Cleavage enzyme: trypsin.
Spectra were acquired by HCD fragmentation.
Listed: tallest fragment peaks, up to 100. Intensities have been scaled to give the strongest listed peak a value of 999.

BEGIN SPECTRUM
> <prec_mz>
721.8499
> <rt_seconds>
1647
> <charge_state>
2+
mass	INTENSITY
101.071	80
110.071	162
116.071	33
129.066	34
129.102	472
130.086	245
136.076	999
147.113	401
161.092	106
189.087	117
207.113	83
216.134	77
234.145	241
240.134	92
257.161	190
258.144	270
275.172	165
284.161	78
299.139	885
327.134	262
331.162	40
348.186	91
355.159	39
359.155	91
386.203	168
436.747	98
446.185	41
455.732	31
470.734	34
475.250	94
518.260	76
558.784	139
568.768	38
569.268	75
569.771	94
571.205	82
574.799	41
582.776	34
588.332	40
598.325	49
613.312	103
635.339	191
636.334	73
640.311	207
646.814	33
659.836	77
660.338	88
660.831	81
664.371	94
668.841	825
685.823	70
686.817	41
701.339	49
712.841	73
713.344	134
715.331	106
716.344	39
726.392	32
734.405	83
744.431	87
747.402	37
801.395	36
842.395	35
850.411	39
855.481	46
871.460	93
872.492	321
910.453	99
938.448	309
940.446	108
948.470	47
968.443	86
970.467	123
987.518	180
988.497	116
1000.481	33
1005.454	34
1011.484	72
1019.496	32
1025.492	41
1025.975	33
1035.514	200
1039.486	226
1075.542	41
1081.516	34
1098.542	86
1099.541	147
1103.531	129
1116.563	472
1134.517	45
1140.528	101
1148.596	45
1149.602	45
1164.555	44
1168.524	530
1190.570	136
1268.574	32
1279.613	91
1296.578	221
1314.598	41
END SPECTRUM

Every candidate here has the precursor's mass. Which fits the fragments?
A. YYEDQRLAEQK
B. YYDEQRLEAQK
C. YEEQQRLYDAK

(A)

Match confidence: 99%
Ions assigned:
101.071,imm(Q)
129.102,y1-H2O
130.086,y1-NH3
136.076,imm(Y)
147.113,y1
257.161,y2-H2O
258.144,y2-NH3
275.172,y2
299.139,a2
327.134,b2
386.203,y3-H2O
436.747,y7 2+
475.250,y4
558.784,y9 2+
571.205,b4
588.332,y5
640.311,y10 2+
712.841,precursor-H2O 2+
713.344,precursor-NH3 2+
744.431,y6
855.481,y7-NH3
872.492,y7
940.446,a7
968.443,b7
987.518,y8
1011.484,a8
1039.486,b8
1098.542,y9-H2O
1099.541,y9-NH3
1116.563,y9
1140.528,a9
1168.524,b9
1279.613,y10
1296.578,b10